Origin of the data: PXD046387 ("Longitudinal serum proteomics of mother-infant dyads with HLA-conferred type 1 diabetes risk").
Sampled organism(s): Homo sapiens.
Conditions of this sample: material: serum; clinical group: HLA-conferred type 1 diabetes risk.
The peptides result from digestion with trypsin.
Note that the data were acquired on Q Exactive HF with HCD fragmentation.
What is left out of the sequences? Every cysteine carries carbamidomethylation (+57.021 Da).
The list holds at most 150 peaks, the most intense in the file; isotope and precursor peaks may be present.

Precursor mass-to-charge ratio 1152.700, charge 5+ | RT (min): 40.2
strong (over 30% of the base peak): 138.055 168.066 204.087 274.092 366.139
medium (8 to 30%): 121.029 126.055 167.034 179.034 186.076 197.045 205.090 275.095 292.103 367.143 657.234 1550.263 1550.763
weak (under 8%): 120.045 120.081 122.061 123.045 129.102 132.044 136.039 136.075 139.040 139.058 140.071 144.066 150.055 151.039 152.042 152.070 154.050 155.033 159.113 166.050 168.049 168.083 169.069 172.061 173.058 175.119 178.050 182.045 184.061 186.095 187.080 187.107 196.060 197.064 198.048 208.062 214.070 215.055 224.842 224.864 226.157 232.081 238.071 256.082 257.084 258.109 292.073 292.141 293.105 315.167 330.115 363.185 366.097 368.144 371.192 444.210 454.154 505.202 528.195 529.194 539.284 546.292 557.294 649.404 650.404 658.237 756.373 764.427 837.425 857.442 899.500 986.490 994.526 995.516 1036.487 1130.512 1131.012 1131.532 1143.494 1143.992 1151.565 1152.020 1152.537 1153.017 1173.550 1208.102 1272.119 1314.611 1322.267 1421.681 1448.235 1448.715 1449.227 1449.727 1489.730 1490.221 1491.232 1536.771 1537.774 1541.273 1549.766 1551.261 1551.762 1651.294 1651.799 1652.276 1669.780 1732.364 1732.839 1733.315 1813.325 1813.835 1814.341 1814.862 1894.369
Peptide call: no confident match
Precursor neutral mass: 5758.464 Da